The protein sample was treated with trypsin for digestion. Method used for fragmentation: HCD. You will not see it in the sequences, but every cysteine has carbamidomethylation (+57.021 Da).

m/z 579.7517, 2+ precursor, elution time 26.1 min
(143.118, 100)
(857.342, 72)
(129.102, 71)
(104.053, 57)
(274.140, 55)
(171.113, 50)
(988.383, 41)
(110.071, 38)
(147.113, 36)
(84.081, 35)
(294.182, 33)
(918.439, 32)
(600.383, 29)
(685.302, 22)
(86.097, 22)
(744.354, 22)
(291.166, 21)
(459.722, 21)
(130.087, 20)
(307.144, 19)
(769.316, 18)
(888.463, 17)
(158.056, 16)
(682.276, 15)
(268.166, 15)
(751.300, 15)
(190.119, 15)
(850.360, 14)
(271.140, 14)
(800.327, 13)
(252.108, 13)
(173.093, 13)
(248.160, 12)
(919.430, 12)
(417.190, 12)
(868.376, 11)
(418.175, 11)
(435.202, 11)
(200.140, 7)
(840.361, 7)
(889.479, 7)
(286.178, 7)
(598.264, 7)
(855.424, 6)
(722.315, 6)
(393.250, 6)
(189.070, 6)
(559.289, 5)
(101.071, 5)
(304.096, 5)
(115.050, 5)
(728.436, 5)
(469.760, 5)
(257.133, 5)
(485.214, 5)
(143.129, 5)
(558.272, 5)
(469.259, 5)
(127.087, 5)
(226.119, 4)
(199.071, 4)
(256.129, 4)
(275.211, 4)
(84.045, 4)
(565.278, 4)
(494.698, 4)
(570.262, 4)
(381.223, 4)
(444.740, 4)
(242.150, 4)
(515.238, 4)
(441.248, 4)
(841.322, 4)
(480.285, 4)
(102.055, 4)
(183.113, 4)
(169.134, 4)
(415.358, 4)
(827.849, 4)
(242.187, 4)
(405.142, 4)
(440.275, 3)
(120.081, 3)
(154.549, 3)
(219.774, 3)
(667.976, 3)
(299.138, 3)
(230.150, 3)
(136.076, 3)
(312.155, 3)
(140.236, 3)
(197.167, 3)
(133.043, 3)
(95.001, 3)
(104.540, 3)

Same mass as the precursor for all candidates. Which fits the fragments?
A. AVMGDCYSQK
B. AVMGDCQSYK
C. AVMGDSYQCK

Answer: C (AVMGDSYQCK). Ion matches (b and y): 7 for A, 7 for B and 10 for C.

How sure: very high, 99%
Fragment matches: y(1) 147.113, y(2) 307.144, y(3) 435.202, y(4) 598.264, y(5) 685.302, y(6) 800.327, y(7) 857.342, y(8) 988.383, y(8)++ 494.698, b(2) 171.113, y(1)-H2O 129.102, y(1)-NH3 130.087, y(3)-H2O 417.190, y(3)-NH3 418.175, a(2) 143.118, int(MGD) 304.096, imm. Q-NH3 84.045, imm. K-NH3 84.081, imm. Q 101.071, imm. M 104.053, imm. C(cam) 133.043, imm. Y 136.076